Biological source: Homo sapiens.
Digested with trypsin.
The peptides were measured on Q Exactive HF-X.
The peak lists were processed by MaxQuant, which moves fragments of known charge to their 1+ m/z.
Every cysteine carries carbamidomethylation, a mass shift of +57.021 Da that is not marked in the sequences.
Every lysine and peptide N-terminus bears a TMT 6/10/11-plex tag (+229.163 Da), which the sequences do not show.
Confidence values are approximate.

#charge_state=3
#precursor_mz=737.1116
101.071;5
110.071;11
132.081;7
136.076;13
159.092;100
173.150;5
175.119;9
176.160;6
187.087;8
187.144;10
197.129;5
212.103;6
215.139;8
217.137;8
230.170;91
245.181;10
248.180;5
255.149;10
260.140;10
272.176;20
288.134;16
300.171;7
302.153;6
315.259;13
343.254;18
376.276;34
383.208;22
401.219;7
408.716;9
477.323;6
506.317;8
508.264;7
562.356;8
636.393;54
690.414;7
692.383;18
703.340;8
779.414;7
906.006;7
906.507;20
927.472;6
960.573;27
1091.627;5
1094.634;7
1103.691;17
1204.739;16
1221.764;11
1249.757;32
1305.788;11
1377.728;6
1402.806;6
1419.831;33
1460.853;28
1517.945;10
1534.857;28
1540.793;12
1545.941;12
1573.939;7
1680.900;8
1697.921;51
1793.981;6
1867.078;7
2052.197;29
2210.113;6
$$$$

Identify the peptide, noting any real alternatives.
1. IYADSLKPNIPYK (confidence 0.99)

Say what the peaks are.
136.08 Imm-Y | 230.17 whole tag | 315.26 a_1 | 343.25 b_1 | 376.28 y_1 | 506.32 b_2 | 636.39 y_3 | 692.38 b_4 | 779.41 b_5 | 960.57 y_6 | 1221.76 a_7 | 1249.76 b_7 | 1460.85 b_9 | 1517.95 y_9 | 1545.94 a_10 | 1573.94 b_10 | 1867.08 y_12

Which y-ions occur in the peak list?
y1, y3, y6, y9 and y12.